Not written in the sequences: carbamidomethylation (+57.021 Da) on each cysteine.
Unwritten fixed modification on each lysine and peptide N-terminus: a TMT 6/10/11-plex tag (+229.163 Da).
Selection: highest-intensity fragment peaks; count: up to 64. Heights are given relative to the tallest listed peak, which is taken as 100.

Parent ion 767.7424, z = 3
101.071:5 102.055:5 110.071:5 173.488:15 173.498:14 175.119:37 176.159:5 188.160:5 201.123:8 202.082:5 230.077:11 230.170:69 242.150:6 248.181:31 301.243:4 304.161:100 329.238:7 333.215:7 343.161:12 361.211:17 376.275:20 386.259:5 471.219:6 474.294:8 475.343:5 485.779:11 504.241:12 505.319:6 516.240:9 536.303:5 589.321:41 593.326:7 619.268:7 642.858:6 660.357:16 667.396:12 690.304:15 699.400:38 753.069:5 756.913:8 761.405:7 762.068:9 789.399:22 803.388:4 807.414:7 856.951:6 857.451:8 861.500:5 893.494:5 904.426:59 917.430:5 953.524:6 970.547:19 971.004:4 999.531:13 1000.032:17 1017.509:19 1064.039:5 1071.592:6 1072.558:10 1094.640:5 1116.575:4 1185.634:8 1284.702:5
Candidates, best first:
1. MLDAEDIVNTPKPDER, 0.99
Modified residues: only the fixed ones
Calculated mass: 2300.2088 Da
Error: -1.5 ppm
Share of listed intensity explained: 71%
Backbone bonds with an ion: 13 of 15
Protein match: Actinin alpha 2 (ACTN2, A0A8D1QD64)
Precursor neutral mass: 2300.205 Da
Assigned peaks: 102.055 (imm. E); 175.119 (y1); 230.170 (cleaved tag); 304.161 (y2); 333.215 (a1); 361.211 (b1); 474.294 (b2); 485.779 (y6^2+); 516.240 (y4); 536.303 (y7^2+); 589.321 (b3); 593.326 (y8^2+); 642.858 (y9^2+); 660.357 (b4); 667.396 (internal-PKPD); 699.400 (y10^2+); 756.913 (y11^2+); 761.405 (a5); 762.068 (precursor-NH3^3+); 789.399 (b5); 856.951 (y13^2+); 857.451 (y13^2+ 13C); 893.494 (b12^2+); 904.426 (b6); 953.524 (y6-NH3); 970.547 (y6); 971.004 (y15^2+); 999.531 (b14^2+); 1000.032 (b14^2+ 13C); 1017.509 (b7); 1071.592 (y7); 1116.575 (b8); 1185.634 (y8); 1284.702 (y9)

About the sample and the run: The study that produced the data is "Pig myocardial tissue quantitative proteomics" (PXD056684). The origin of the sample is Sus scrofa domesticus. Recorded for this sample: strain: Large White; material: myocardial tissue. Proteins were subjected to digestion with trypsin. Instrument and fragmentation method: Orbitrap Fusion, HCD.